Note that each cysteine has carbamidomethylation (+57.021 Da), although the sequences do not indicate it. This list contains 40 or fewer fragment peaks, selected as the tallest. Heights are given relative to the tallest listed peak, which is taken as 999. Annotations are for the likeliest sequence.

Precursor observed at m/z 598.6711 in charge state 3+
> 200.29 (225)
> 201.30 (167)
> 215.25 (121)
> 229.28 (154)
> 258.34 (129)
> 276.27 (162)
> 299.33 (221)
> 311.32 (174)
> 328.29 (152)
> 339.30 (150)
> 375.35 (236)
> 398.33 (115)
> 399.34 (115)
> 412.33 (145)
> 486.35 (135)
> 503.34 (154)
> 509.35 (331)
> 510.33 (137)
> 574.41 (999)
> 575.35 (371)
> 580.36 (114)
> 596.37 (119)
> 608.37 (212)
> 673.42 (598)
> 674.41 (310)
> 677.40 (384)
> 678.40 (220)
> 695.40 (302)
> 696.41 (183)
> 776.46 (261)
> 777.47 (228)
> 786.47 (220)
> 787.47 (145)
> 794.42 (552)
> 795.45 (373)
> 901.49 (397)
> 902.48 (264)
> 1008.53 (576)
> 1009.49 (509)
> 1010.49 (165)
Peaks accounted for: 276.27 [y2] | 375.35 [y3] | 486.35 [y4-NH3] | 503.34 [y4] | 509.35 [b5] | 510.33 [b5 isotope] | 574.41 [y5] | 575.35 [y5 isotope] | 580.36 [a6] | 608.37 [b6] | 673.42 [y6] | 674.41 [y6 isotope] | 677.40 [b7-H2O] | 695.40 [b7] | 776.46 [b8-H2O] | 786.47 [y7] | 787.47 [y7 isotope] | 794.42 [b8] | 901.49 [y8] | 902.48 [y8 isotope] | 1008.53 [b10]
Match: VPTPNVSVVDLVAQVEK
Est. probability: 99%
Alternatives: none found
Modified residues: none; Molecular formula: C80H136N20O26; Mass error: -1.1 ppm; Backbone bonds with an ion: 11 of 16; Order taken from the database: V1-N5, E16-K17

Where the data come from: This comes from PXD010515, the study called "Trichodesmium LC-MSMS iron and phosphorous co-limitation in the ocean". The sample was prepared from Trichodesmium erythraeum IMS101. Experimental condition: strain: IMS101. The protein sample was treated with trypsin for digestion. Data acquired on Orbitrap Fusion. Fragments were measured at unit resolution, so match them within 0.5 m/z.